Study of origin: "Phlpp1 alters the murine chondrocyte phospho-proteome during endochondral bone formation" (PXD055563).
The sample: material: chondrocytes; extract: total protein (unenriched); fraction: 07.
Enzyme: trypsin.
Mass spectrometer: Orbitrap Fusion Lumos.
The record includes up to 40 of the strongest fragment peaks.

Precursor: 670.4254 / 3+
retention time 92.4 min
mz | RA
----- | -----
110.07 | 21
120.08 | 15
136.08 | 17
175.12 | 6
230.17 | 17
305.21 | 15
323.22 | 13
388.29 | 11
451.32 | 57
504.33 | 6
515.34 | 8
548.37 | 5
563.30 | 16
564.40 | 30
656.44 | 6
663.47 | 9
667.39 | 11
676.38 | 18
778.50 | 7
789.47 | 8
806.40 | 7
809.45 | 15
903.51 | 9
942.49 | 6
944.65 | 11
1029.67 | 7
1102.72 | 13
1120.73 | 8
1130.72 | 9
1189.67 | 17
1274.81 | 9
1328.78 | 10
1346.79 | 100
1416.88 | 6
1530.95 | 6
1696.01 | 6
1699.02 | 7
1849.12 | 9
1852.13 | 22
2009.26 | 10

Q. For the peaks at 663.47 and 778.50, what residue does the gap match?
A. The spacing of 115.03 matches aspartate (D), whose residue mass is 115.03.

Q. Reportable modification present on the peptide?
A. Yes, namely a TMTpro tag on the N-terminus and a TMTpro tag on K13.

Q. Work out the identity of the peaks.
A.
* 451.32 = y1+ +K[+304.2071]
* 564.40 = y2+ +L
* 663.47 = y3+ +V
* 778.50 = y4+ +D
* 1029.67 = b7+
* 515.34 = b7++
* 1130.72 = b8+ +T
* 1346.79 = b10+ +TD
* 1530.95 = y12-H2O+
* 656.44 = b3-NH3+
* 1328.78 = b10-H2O+
* 1102.72 = a8+
* 2009.26 = p+
* 305.21 = tag ion

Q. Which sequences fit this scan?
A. [+304.2071]-RLVVSLGTTDVLK[+304.2071] (0.99)